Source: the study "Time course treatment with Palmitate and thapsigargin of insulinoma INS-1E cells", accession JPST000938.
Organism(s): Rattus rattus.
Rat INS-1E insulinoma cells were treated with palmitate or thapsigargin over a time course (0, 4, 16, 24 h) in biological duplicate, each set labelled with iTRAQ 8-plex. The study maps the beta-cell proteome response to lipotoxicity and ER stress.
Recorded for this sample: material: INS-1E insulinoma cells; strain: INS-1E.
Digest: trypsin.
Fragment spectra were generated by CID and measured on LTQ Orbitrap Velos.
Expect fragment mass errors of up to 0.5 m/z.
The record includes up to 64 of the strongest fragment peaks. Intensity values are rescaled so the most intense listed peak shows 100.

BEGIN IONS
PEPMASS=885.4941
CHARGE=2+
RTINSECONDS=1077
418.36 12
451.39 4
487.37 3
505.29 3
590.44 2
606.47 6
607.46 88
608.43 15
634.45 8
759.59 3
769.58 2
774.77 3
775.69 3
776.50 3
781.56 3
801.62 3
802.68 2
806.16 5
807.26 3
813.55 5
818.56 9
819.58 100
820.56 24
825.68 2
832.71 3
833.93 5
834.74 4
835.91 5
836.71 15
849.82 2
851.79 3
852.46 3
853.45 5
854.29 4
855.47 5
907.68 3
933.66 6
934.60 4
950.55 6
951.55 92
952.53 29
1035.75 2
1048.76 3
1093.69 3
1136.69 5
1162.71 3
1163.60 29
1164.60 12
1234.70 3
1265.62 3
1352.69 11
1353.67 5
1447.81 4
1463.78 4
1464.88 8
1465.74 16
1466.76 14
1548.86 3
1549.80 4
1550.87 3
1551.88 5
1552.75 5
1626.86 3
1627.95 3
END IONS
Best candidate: (itraq8)-LSETTDPDK(itraq8)R
Assignment confidence: 99%
Chemical formula: C61[13C]14H128N20[15N]2O26 | Theoretical neutral mass: 1768.9781 Da | Error: -2.5 ppm | Explained intensity: 74% | Order not shown by the fragments: K9-R10
Fragment assignments:
418.36  b1
487.37  b2-H2O
505.29  b2
590.44  y2-NH3
606.47  a3
607.46  y2
608.43  y2 isotope
634.45  b3
801.62  y4-H2O
818.56  b5-H2O
819.58  y4
820.56  y4 isotope
836.71  b5
933.66  b6-H2O
951.55  b6
952.53  b6 isotope
1035.75  y6
1048.76  b7
1136.69  y7
1163.60  b8
1164.60  b8 isotope
1352.69  y9
1353.67  y9 isotope